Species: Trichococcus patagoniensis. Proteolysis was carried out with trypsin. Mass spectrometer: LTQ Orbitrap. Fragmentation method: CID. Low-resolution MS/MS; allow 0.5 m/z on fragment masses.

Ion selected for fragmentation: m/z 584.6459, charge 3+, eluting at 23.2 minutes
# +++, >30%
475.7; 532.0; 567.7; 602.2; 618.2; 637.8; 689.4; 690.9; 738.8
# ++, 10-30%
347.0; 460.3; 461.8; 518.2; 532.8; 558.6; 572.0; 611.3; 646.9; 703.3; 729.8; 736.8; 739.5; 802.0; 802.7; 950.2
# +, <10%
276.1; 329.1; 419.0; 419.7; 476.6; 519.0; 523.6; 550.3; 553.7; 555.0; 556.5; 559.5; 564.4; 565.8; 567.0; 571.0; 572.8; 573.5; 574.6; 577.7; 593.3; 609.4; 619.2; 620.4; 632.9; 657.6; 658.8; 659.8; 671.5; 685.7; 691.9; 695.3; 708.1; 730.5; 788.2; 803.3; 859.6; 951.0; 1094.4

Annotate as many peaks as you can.
m/z 329.1: y3-H2O
m/z 347.0: y3
m/z 460.3: y4
m/z 475.7: b8^2
m/z 532.0: b9^2
m/z 558.6: b10-H2O^2
m/z 567.7: b10^2
m/z 602.2: b11-H2O^2
m/z 611.3: b11^2
m/z 618.2: y6
m/z 619.2: y6 iso1
m/z 637.8: b12-H2O^2
m/z 646.9: b12^2
m/z 689.4: y7
m/z 695.3: y13^2
m/z 703.3: b13^2
m/z 708.1: b6
m/z 729.8: b14-H2O^2 or y14-H2O^2
m/z 738.8: y14^2 or b14^2
m/z 802.7: y15^2
m/z 950.2: b8

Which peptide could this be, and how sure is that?
#1 FQSAHHELIASAIATR, almost certain, 99%

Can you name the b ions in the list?
b6, b8, b9, b10, b11, b12 and b13.

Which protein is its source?
6-phospho-beta-glucosidase (C8U37_104112, A0A2T5INR2), residues 206 to 221.